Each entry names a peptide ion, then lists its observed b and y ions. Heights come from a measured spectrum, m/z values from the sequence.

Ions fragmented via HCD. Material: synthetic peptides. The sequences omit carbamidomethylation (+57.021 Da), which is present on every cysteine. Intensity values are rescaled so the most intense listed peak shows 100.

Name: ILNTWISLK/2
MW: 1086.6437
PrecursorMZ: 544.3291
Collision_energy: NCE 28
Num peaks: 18
147.113 3 y1
227.175 31 b2
260.197 2 y2
323.700 1 y5++
341.218 4 b3
347.229 13 y3
374.224 1 y6++
431.245 1 y7++
442.266 1 b4
460.313 8 y4
487.787 2 y8++
628.345 2 b5
646.392 11 y5
741.429 1 b6
747.440 18 y6
828.461 1 b7
861.483 100 y7
974.567 28 y8

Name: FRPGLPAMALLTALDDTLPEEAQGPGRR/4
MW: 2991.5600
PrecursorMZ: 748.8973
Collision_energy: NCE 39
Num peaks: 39
130.085 5 y3+++
175.119 36 y1
286.171 7 b5++
304.177 12 b2
334.698 11 b6++
370.216 18 b7++
371.209 10 y7++
435.731 46 y8++
435.736 46 b8++
458.251 3 b4
471.255 57 b9++
485.294 3 y4
500.252 2 y9++
527.797 10 b10++
542.316 8 y5
548.778 63 y10++
571.335 26 b5
584.339 3 b11++
605.320 15 y11++
634.863 4 b12++
655.844 100 y12++
670.374 3 y6
670.381 3 b13++
713.358 76 y13++
739.425 56 b7
741.411 15 y7
770.871 49 y14++
827.413 53 y15++
862.932 50 y16++
870.454 32 y8
870.465 32 b8
913.456 96 y17++
941.503 81 b9
969.998 26 y18++
1054.587 38 b10
1062.058 4 y20++
1062.064 4 b20++
1096.549 16 y10
1167.671 6 b11

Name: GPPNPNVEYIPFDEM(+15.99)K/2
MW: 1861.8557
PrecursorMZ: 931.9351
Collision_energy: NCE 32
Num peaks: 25
147.113 6 y1
155.081 57 b2
252.134 12 b3
294.148 15 y2
366.177 36 b4
423.191 10 y3
463.230 2 b5
538.218 7 y4
577.273 2 b6
676.341 8 b7
685.286 3 y5
749.350 5 y12++
782.339 100 y6
805.384 4 b8
806.372 2 y13++
895.423 12 y7
903.424 9 y15++
968.447 4 b9
1058.486 6 y8
1081.531 10 b10
1187.529 10 y9
1286.597 6 y10
1400.640 3 y11
1497.693 18 y12
1708.789 9 y14

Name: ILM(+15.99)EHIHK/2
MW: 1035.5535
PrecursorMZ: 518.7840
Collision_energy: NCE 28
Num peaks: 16
147.113 30 y1
227.175 37 b2
284.172 33 y2
374.211 14 b3
397.256 12 y3
405.700 42 y6++
445.731 7 b7++
462.242 100 y7++
503.253 4 b4
534.315 19 y4
640.312 16 b5
663.357 30 y5
753.396 20 b6
810.393 97 y6
890.455 25 b7
923.477 29 y7

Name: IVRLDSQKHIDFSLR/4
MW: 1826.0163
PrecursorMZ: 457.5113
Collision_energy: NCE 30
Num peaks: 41
175.119 5 y1
185.134 1 b3++
188.121 1 y3++
213.160 2 b2
261.655 1 y4++
288.203 3 y2
299.190 1 b5++
342.706 1 b6++
359.877 1 b9+++
369.261 1 b3
375.235 11 y3
375.711 1 y6++
381.880 1 y9+++
397.572 1 b10+++
410.891 10 y10+++
435.914 15 b11+++
444.240 16 y7++
482.345 1 b4
484.937 1 b12+++
508.288 5 y8++
513.947 1 b13+++
522.303 22 y4
538.962 23 y13+++
539.312 28 b9++
571.985 100 y14+++
572.317 96 y9++
595.854 1 b10++
597.372 9 b5
615.833 5 y10++
637.330 20 y5
653.367 4 b11++
673.347 1 y11++
684.404 1 b6
726.902 1 b12++
729.889 1 y12++
750.414 8 y6
770.418 1 b13++
812.462 1 b7
887.473 3 y7
940.557 2 b8
1015.568 1 y8

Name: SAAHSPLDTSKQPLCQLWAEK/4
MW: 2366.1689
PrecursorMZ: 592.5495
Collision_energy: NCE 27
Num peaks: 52
147.113 13 y1
159.076 16 b2
227.606 1 b5++
332.674 19 b7++
347.193 28 y3
367.172 12 b4
387.711 2 y6++
390.188 29 b8++
408.539 5 b12+++
440.712 14 b9++
440.890 20 b13+++
454.204 22 b5
467.726 17 y7++
478.584 6 b14+++
524.268 3 y8++
530.277 6 y13+++
531.928 8 b15+++
533.272 88 y4
548.275 15 b11++
551.257 12 b6
568.619 5 y14+++
572.795 9 y9++
612.304 100 b12++
612.309 100 b17+++
636.824 4 y10++
638.664 4 y16+++
646.356 52 y5
660.831 23 b13++
664.341 18 b7
674.335 3 b18+++
700.871 13 y11++
713.362 3 y18+++
717.373 52 b14++
737.041 9 y19+++
744.387 35 y12++
760.720 3 y20+++
774.414 44 y6
779.368 24 b8
794.911 38 y13++
797.388 20 b15++
852.425 66 y14++
861.417 19 b16++
880.416 5 b9
908.967 5 y15++
917.959 4 b17++
934.445 68 y7
957.493 4 y16++
967.448 6 b10
1001.009 4 y17++
1095.543 11 b11
1144.582 20 y9
1272.641 3 y10

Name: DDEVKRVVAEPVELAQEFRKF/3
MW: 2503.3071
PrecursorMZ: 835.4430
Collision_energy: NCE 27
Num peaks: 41
166.086 11 y1
231.061 7 b2
294.181 20 y2
360.104 17 b3
421.722 3 b7++
427.730 13 y6++
450.282 14 y3
459.172 7 b4
463.248 14 y7++
471.256 5 b8++
506.775 6 b9++
519.790 29 y8++
571.296 54 b10++
584.311 23 y9++
597.351 29 y4
619.822 57 b11++
633.846 7 y10++
669.357 65 b12++
682.372 87 y11++
726.393 40 y5
733.878 100 b13++
746.893 7 y12++
782.412 4 y13++
790.420 68 b14++
825.938 43 b15++
842.437 5 b7
854.452 75 y6
889.968 20 b16++
925.489 77 y7
941.505 10 b8
954.489 17 b17++
1012.542 13 b9
1023.578 6 y17++
1028.023 4 b18++
1038.573 41 y8
1106.074 13 b19++
1141.585 52 b10
1167.616 34 y9
1170.121 3 b20++
1266.684 6 y10
1363.737 9 y11

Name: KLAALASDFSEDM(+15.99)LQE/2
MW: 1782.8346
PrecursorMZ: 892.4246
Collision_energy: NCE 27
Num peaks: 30
148.060 5 y1
242.186 9 b2
276.119 100 y2
313.223 21 b3
384.261 34 b4
389.203 35 y3
497.345 69 b5
502.774 2 b10++
536.238 11 y4
567.295 4 b11++
568.382 72 b6
624.809 74 b12++
651.265 8 y5
655.414 26 b7
698.327 84 b13++
754.869 20 b14++
770.441 32 b8
780.308 4 y6
818.898 17 b15++
867.340 12 y7
917.509 49 b9
1004.541 24 b10
1014.408 5 y8
1129.435 2 y9
1133.584 30 b11
1216.467 5 y10
1248.611 35 b12
1287.505 6 y11
1395.646 33 b13
1508.730 24 b14

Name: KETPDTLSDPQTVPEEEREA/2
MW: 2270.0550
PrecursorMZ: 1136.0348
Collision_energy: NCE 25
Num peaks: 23
258.145 2 b2
359.193 12 b3
375.199 5 y3
504.241 5 y4
571.272 15 b5
633.284 4 y5
672.320 2 b6
785.404 11 b7
859.379 74 y7
872.436 5 b8
956.942 9 y17++
958.448 6 y8
987.463 100 b9
1007.466 14 y18++
1026.990 3 b18++
1059.495 4 y9
1071.987 5 y19++
1091.511 7 b19++
1212.574 3 b11
1284.607 61 y11
1399.634 2 y12
1412.690 14 b13
1486.666 3 y13

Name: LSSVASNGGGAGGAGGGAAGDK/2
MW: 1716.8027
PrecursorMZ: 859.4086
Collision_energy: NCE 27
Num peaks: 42
147.113 6 y1
201.123 7 b2
262.140 5 y2
288.155 9 b3
319.161 26 y3
387.224 10 b4
390.198 20 y4
458.261 12 b5
461.235 5 y5
518.257 9 y6
530.244 1 y15++
545.293 3 b6
575.278 13 y7
587.266 3 y16++
630.782 9 y17++
632.300 38 y8
659.336 5 b7
666.300 16 y18++
703.337 15 y9
715.835 10 y19++
716.357 6 b8
759.351 12 y20++
760.358 23 y10
773.379 2 b9
802.867 5 y21++
817.380 75 y11
830.400 3 b10
888.417 24 y12
901.437 6 b11
945.438 33 y13
958.459 2 b12
1002.460 42 y14
1059.481 83 y15
1086.517 3 b14
1173.524 58 y16
1200.560 2 b16
1260.556 100 y17
1328.619 3 b18
1331.594 79 y18
1399.656 3 b19
1430.662 4 y19
1517.694 4 y20

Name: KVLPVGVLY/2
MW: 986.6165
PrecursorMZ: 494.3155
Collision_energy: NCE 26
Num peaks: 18
182.081 90 y1
228.171 2 b2
269.192 1 b5++
295.165 75 y2
297.702 3 b6++
341.255 27 b3
347.237 13 b7++
394.234 1 y3
403.779 4 b8++
438.307 3 b4
451.255 1 y4
537.376 6 b5
550.324 1 y5
594.397 26 b6
647.376 21 y6
693.466 100 b7
760.460 2 y7
806.550 49 b8

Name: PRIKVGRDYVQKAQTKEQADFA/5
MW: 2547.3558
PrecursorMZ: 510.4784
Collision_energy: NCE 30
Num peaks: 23
237.123 73 y2
254.161 10 b2
297.708 6 b5++
308.191 8 b8+++
395.568 13 b10+++
404.269 10 b7++
438.254 16 b11+++
461.783 26 b8++
480.953 12 b12+++
504.632 50 b13+++
543.314 69 b9++
547.318 35 b14+++
581.000 27 b15+++
592.849 38 b10++
623.699 20 b16+++
656.878 70 b11++
666.713 29 b17+++
709.399 40 b18+++
720.925 38 b12++
733.078 54 b19+++
756.444 11 b13++
765.741 35 y20+++
771.421 100 b20+++

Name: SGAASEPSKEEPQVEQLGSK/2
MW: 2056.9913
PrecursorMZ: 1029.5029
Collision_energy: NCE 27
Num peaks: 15
216.098 28 b3
287.135 32 b4
291.166 51 y3
404.250 36 y4
503.210 34 b6
532.309 25 y5
661.352 32 y6
778.402 100 y14++
827.881 27 b16++
944.432 16 b10
985.531 83 y9
1073.475 74 b11
1114.574 20 y10
1243.616 37 y11
1555.796 98 y14

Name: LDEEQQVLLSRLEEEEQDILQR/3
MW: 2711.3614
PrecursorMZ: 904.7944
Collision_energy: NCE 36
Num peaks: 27
175.119 30 y1
229.118 54 b2
303.178 9 y2
358.161 19 b3
416.262 15 y3
487.203 11 b4
529.346 70 y4
615.262 7 b5
644.373 11 y5
743.321 3 b6
772.431 17 y6
779.397 13 y12++
822.913 46 y13++
842.389 4 b7
879.455 47 y14++
901.474 19 y7
935.997 100 y15++
985.531 71 y16++
1030.516 17 y8
1049.561 63 y17++
1113.590 41 y18++
1159.559 17 y9
1178.111 22 y19++
1242.632 18 y20++
1288.602 13 y10
1300.146 21 y21++
1401.686 12 y11